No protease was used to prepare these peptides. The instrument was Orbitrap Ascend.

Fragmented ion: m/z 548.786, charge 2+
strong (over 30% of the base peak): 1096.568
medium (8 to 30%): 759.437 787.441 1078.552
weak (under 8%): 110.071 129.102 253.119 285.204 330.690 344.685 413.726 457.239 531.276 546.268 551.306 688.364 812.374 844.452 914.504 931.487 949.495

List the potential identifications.
RKHEHVGSF, very strong

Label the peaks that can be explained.
110.071 is imm(H), 253.119 is y2, 285.204 is b2, 344.685 is b5++, 413.726 is b7-H2O++, 457.239 is b8-H2O++, 546.268 is y5, 551.306 is b4, 688.364 is b5, 759.437 is a6, 787.441 is b6, 812.374 is y7, 844.452 is b7, 931.487 is b8, 1096.568 is p

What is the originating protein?
Elongin-A (ELOA, Q14241), residues 56 to 64.

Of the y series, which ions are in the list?
y2, y5 and y7.

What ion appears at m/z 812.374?
The ion y7 gives the peak at m/z 812.374; it corresponds to the last 7 residues (HEHVGSF), charge 1+.